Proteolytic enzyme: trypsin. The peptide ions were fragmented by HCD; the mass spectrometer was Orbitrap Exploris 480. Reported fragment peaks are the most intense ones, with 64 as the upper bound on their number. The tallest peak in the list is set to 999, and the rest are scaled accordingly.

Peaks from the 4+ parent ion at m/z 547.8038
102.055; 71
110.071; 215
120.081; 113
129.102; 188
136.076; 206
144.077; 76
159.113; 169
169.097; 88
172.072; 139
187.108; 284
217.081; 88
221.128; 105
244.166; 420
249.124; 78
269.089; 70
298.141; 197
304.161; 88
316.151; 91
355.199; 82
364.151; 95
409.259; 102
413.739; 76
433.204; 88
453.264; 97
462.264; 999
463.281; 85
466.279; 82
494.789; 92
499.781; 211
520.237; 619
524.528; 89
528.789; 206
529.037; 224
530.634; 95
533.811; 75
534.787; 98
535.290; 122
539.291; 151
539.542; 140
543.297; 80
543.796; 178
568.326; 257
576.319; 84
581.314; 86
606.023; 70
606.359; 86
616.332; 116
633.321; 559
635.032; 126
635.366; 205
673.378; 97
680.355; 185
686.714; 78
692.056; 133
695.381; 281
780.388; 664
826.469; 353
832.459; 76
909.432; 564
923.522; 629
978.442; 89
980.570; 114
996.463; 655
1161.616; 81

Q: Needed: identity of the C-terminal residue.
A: Lysine [K].

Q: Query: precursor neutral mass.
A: 2187.186 Da; that is (m/z − 1.00728) times 4.

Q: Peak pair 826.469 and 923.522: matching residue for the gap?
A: The gap comes to 97.053. The residue that fits is proline (P), residue mass 97.053.

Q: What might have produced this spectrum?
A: NGNSILRPIHYPPIKDEPK (confidence 0.99)

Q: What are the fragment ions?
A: 244.166 [y2]; 187.108 [y3^2]; 616.332 [y5]; 826.469 [y7]; 413.739 [y7^2]; 923.522 [y8]; 462.264 [y8^2]; 543.796 [y9^2]; 530.634 [y13^3]; 568.326 [y14^3]; 606.023 [y15^3]; 635.032 [y16^3]; 692.056 [y18^3]; 172.072 [b2]; 129.102 [y1-18]; 355.199 [y3-18]; 453.264 [y8-18^2]; 534.787 [y9-18^2]; 269.089 [b3-17]; 144.077 [a2]; 543.297 [precursor-18^4]; 102.055 [immonium E]; 110.071 [immonium H]; 136.076 [immonium Y]; 535.290 [y9-18^2 isotope]; 606.359 [y15^3 isotope]; 635.366 [y16^3 isotope]
Another precursor seems to contribute: VSEFLSEER, charge 2, m/z 548.27; its peaks: 304.161 [y2]; 316.151 [b3]; 433.204 [y3]; 520.237 [y4]; 633.321 [y5]; 780.388 [y6]; 909.432 [y7]; 996.463 [y8]